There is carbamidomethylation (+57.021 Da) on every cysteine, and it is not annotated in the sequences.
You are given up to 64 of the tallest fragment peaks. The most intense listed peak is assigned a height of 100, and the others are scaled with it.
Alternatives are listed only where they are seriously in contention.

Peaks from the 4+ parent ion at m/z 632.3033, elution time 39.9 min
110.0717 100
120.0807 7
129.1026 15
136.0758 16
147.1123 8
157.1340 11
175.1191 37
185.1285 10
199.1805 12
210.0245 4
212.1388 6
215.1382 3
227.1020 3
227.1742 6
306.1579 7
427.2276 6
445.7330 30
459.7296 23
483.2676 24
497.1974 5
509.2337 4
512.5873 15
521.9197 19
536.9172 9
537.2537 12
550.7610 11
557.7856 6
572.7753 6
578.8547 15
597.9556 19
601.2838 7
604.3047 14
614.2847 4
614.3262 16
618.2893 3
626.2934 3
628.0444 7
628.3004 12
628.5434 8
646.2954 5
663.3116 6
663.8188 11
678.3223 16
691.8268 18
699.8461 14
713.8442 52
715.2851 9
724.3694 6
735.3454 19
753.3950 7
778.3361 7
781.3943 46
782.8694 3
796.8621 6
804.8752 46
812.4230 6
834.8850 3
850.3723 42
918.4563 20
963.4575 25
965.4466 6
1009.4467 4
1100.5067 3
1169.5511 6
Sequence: RASPAPGSGHPEGPGAHLDMNSLDR
Conf.: near certain, 99%
Could also be: none
Chemical formula: C104H164N36O36S
Calculated monoisotopic mass: 2525.1830 Da
Intensity explained: 67%
Backbone bonds with an ion: 13 of 24
Species: Homo sapiens
Order not fixed by the main ion series: R1-A5, P6-S8, P11-E12, P14-G15, N21-D24
What each peak is: 110.0717 [imm H], 713.8442 [b16²⁺], 781.3943 [b9], 804.8752 [y15²⁺], 850.3723 [y7], 175.1191 [y1], 963.4575 [y8], 483.2676 [b5], 459.7296 [b10²⁺], 918.4563 [b10], 735.3454 [y6], 521.9197 [b17³⁺], 597.9556 [b19³⁺], 691.8268 [y13²⁺], 678.3223 [b15²⁺], 604.3047 [y5], 537.2537 [y15³⁺ isotope], 628.3004 [precursor-NH3⁴⁺ isotope], 550.7610 [y9²⁺], 536.9172 [y15³⁺], 628.0444 [precursor-NH3⁴⁺], 601.2838 [b13²⁺], 753.3950 [a9], 572.7753 [b12²⁺], 663.3116 [y12²⁺], 724.3694 [b8], 509.2337 [internal-PEGPGA], 227.1020 [internal-PE], 1100.5067 [y9]

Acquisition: This one is from Homo sapiens. The sample: material: kidney tissue; method: LC-MS/MS, Q Exactive HF. Peptides were fragmented with HCD.